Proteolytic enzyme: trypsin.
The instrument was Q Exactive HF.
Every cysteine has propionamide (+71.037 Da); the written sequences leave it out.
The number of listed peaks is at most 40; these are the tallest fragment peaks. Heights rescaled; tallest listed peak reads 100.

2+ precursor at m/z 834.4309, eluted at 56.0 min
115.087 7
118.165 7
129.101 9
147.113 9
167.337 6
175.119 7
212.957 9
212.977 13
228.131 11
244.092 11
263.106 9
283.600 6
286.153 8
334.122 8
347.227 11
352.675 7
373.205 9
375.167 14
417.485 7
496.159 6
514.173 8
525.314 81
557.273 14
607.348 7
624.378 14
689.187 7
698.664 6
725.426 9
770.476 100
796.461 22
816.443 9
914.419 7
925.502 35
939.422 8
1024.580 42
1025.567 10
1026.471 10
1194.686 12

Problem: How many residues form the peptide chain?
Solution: It contains 16 residues.

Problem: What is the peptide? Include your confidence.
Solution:
1. QDTEGLVEATVPPGVR, 0.99

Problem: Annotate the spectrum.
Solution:
  175.12 y1+
  244.09 b2+
  514.17 b5-NH3+
  525.31 y5+
  607.35 y6-NH3+
  624.38 y6+
  725.43 y7+
  796.46 y8+
  925.50 y9+
  1024.58 y10+
  1026.47 b10-H2O+
  1194.69 y12+

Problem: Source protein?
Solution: Lysosomal phospholipase A and acyltransferase (PLA2G15, Q8WMP9), residues 307 to 322.